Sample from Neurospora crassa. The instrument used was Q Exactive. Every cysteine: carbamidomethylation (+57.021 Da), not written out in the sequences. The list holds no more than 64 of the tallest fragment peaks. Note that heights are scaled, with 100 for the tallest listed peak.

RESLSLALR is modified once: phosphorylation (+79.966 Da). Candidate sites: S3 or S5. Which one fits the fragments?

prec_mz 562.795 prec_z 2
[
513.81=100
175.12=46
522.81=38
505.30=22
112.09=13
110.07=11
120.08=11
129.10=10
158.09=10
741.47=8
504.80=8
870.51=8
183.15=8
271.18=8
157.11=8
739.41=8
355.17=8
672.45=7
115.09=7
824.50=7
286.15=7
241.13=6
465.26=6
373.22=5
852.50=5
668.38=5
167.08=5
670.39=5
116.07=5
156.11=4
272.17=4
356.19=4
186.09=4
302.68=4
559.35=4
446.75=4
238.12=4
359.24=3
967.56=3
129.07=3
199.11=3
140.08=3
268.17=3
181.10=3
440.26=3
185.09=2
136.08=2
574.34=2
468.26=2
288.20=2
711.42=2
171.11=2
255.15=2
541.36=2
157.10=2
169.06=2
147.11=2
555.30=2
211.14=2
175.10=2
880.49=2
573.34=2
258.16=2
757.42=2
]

The location is S3: RES[Phospho]LSLALR. S3 fits y5 at 559.35 and y6 at 672.45; the alternative, S5, fails to.

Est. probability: 0.99
Annotated peaks: 175.12: y1 | 288.20: y2 | 359.24: y3 | 559.35: y5 | 672.45: y6 | 286.15: b2 | 157.11: y1-H2O | 158.09: y1-NH3 | 271.18: y2-NH3 | 741.47: y7-H3PO4 | 870.51: y8-H3PO4 | 355.17: b3-H3PO4 | 468.26: b4-H3PO4 | 555.30: b5-H3PO4 | 668.38: b6-H3PO4 | 739.41: b7-H3PO4 | 852.50: b8-H3PO4 | 258.16: a2 | 513.81: parent-H3PO4^2 | 112.09: immonium R-NH3